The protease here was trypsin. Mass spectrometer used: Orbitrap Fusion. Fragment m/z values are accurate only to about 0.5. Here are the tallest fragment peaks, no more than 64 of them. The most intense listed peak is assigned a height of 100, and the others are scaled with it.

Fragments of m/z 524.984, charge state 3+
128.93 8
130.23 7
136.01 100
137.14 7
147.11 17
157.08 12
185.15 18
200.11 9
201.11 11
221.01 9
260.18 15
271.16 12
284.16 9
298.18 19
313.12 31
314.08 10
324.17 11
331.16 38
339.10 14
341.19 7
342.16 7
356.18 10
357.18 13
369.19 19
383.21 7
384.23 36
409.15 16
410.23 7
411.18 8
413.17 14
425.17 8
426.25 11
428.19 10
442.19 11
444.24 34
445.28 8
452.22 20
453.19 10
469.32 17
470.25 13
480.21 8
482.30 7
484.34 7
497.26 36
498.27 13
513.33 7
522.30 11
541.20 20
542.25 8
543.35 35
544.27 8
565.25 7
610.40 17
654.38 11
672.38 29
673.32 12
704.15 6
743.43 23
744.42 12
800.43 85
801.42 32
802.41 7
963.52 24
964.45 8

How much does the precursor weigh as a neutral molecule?
Computed: 1571.930 Da. Method: (m/z − 1.00728) × 3.

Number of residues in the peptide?
15 residues long.

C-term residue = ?
Lysine (K)

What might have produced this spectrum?
LAQALLYGAEVLAIK
Posterior probability: 0.99
Not ruled out: none close

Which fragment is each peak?
136.01  Imm-Y
147.11  y1+
185.15  b2+
260.18  y2+
313.12  b3+
331.16  y3+
356.18  a4+
384.23  b4+
426.25  y4-H2O+
442.19  b9-H2O++
444.24  y4+
445.28  y4+ M+1
469.32  a5+
480.21  b5-NH3+
482.30  y9++
497.26  b5+
498.27  b5+ M+1
543.35  y5+
544.27  y5+ M+1
565.25  b11++
610.40  b6+
654.38  y6-H2O+
672.38  y6+
673.32  y6+ M+1
743.43  y7+
744.42  y7+ M+1
800.43  y8+
801.42  y8+ M+1
963.52  y9+
964.45  y9+ M+1

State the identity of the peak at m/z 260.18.
You are looking at y2+ at m/z 260.18, which corresponds to the last 2 residues (IK), charge 1+.

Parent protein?
Threonine synthase (Tery_0140, Q11A39), residues 137 to 151.

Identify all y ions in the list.
y1, y2, y3, y4, y5, y6, y7, y8 and y9.